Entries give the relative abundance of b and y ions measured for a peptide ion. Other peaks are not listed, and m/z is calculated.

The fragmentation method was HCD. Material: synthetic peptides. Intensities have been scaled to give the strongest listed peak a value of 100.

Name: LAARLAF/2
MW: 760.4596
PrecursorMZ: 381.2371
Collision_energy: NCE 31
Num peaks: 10
166.086 12 y1
185.128 10 b2
237.123 2 y2
350.207 1 y3
412.267 13 b4
506.309 3 y4
525.351 4 b5
577.346 62 y5
596.388 7 b6
648.383 100 y6

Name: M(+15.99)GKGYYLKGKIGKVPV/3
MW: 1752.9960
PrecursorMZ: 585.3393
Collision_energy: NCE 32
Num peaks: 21
118.086 1 y1
205.064 2 b2
215.139 100 y2
314.207 4 y3
333.159 3 b3
390.181 1 b4
399.266 2 y8^2
463.313 1 y9^2
499.324 2 y5
553.244 2 b5
571.805 2 b10^2
612.408 2 y6
628.347 3 b11^2
716.307 4 b6
720.905 6 b13^2
770.439 18 b14^2
775.477 1 y14^2
797.524 3 y8
829.391 4 b7
925.619 1 y9
957.486 1 b8

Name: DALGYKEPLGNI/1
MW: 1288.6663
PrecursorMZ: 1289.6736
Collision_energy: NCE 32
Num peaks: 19
187.071 2 b2
246.145 2 y2
300.155 10 b3
303.166 4 y3
357.177 32 b4
513.303 40 y5
520.240 26 b5
642.346 7 y6
648.335 6 b6
770.441 17 y7
777.378 100 b7
874.430 4 b8
933.504 4 y8
987.515 6 b9
990.525 6 y9
1044.536 3 b10
1103.609 3 y10
1158.579 5 b11
1174.647 3 y11

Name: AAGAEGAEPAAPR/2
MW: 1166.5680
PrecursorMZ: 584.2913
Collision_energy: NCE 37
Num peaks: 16
143.081 18 b2
175.119 3 y1
200.103 51 b3
271.140 10 b4
272.172 16 y2
343.209 5 y3
400.183 2 b5
414.246 4 y4
457.204 2 b6
511.299 100 y5
640.341 19 y6
711.378 15 y7
768.400 71 y8
897.442 36 y9
968.480 5 y10
1025.501 14 y11

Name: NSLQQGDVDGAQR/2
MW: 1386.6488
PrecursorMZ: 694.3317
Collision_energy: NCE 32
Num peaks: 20
175.119 11 y1
202.082 44 b2
303.178 8 y2
315.166 53 b3
374.215 4 y3
431.236 69 y4
443.225 10 b4
473.223 2 y9^2
537.252 4 y10^2
546.263 33 y5
571.283 5 b5
593.794 3 y11^2
628.305 3 b6
645.331 37 y6
743.332 2 b7
760.358 16 y7
817.380 100 y8
945.438 80 y9
1073.497 47 y10
1186.581 8 y11

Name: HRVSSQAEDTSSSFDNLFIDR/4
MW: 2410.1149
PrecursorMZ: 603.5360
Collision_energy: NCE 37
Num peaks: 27
175.119 51 y1
290.146 12 y2
294.167 3 b2
348.183 16 b6^2
383.701 25 b7^2
393.236 3 b3
403.230 39 y3
448.223 19 b8^2
480.268 4 b4
505.736 59 b9^2
550.298 100 y4
556.260 23 b10^2
567.300 4 b5
599.776 8 b11^2
663.382 21 y5
686.808 4 b13^2
695.358 16 b6
766.395 18 b7
777.425 18 y6
817.856 12 b15^2
874.877 3 b16^2
892.452 27 y7
895.438 15 b8
1010.465 18 b9
1039.521 7 y8
1111.513 3 b10
1126.553 3 y9

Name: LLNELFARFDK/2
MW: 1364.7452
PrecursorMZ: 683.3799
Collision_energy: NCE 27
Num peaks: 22
147.113 17 y1
227.175 32 b2
262.140 9 y2
341.218 19 b3
409.208 10 y3
470.261 31 b4
513.274 2 y8^2
565.309 14 y4
570.296 100 y9^2
583.345 9 b5
610.327 4 b10^2
626.838 47 y10^2
636.346 32 y5
730.413 2 b6
783.415 70 y6
896.499 44 y7
957.552 10 b8
1025.542 23 y8
1104.620 7 b9
1139.584 56 y9
1219.647 20 b10
1252.668 4 y10

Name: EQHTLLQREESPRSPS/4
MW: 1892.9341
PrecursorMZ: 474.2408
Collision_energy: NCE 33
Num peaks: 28
106.050 4 y1
203.103 24 y2
258.108 2 b2
272.148 14 y5^2
290.135 4 y3
315.664 2 y6^2
395.167 7 b3
429.221 2 y11^3
446.236 14 y4
451.225 2 b11^3
496.215 8 b4
522.757 15 y9^2
535.609 5 b13^3
543.289 100 y5
546.285 8 y14^3
564.620 3 b14^3
568.296 2 b9^2
586.786 99 y10^2
596.971 4 b15^3
609.299 5 b5
630.321 14 y6
632.818 4 b10^2
643.328 77 y11^2
676.334 3 b11^2
699.870 8 y12^2
750.394 11 y13^2
759.363 4 y7
888.406 3 y8

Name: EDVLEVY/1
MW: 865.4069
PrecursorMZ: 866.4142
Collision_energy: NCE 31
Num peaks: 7
182.081 18 y1
245.077 60 b2
281.150 14 y2
344.145 100 b3
457.229 33 b4
586.272 31 b5
685.340 5 b6

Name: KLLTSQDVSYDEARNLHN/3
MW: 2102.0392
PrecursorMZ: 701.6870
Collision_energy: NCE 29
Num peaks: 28
133.061 18 y1
242.186 26 b2
270.120 33 y2
355.270 66 b3
362.696 11 y6^2
427.217 13 y7^2
456.318 5 b4
609.779 13 y10^2
653.348 7 y5
659.313 23 y11^2
690.338 23 b12^2
716.826 11 y12^2
724.385 11 y6
780.856 13 y13^2
786.436 26 b7
824.372 38 y14^2
853.427 16 y7
860.929 23 b15^2
874.895 72 y15^2
885.504 7 b8
917.471 82 b16^2
931.437 100 y16^2
968.454 15 y8
986.000 5 b17^2
987.979 38 y17^2
1131.518 8 y9
1218.550 31 y10
1250.626 8 b11

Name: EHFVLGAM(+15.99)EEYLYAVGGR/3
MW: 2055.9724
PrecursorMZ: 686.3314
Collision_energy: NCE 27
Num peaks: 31
175.119 4 y1
232.140 5 y2
267.109 6 b2
289.162 32 y3
311.669 4 y6^2
368.211 2 y7^2
377.698 4 b7^2
388.230 31 y4
414.177 7 b3
451.215 9 b8^2
459.267 56 y5
513.246 12 b4
515.737 10 b9^2
580.258 17 b10^2
622.331 100 y6
626.330 14 b5
661.790 15 b11^2
683.351 7 b6
718.332 5 b12^2
735.415 45 y7
754.388 23 b7
799.863 3 b13^2
835.382 2 b14^2
898.478 36 y8
901.424 11 b8
1027.521 8 y9
1030.466 8 b9
1156.563 6 y10
1159.509 18 b10
1322.572 11 b11
1435.656 5 b12